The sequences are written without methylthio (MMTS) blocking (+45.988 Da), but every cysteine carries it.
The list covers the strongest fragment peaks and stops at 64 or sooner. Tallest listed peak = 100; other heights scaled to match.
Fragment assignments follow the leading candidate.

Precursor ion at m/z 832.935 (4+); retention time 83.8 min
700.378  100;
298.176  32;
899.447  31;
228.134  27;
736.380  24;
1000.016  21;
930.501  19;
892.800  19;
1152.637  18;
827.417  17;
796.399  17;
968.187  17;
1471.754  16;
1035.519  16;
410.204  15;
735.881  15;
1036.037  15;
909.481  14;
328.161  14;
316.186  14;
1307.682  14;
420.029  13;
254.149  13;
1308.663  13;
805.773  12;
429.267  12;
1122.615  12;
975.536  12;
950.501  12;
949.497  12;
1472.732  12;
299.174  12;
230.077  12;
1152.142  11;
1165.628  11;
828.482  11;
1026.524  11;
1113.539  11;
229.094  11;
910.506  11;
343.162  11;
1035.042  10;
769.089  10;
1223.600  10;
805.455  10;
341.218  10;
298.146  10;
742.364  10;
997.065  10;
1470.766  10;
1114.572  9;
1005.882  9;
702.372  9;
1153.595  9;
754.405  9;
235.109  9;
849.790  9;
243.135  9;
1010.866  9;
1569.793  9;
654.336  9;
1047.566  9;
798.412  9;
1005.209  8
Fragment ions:
y6+: 700.38
y7+: 828.48
y8+: 975.54
y9+: 1122.62
y11+: 1307.68
y11++: 654.34
y12+: 1470.77
y12++: 735.88
y13+: 1569.79
y15++: 899.45
y18++: 1035.04
b3+: 316.19
b4+: 429.27
y18-NH3++: 1026.52
b3-H2O+: 298.18
b7-NH3+: 754.41
int VNN: 328.16
int LLN: 341.22
int LND: 343.16
y12++ isotope: 736.38
Putative peptide: TTILLNDINDFATVNNVYGQFFKPPYPAR (0.90)
PTMs: none; Elemental formula: C155H230N38O44; Share of listed intensity explained: 40%; Cleavages seen: 11 of 28; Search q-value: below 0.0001; Precursor neutral mass: 3327.711 Da; Order not fixed by the main ion series: T1-I3, L5-F11, A12-V14, G19-Q20, P24-R29

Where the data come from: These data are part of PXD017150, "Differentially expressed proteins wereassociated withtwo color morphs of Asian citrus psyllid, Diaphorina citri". The sample is from Diaphorina citri. Proteolysis: trypsin. The data come from Q Exactive.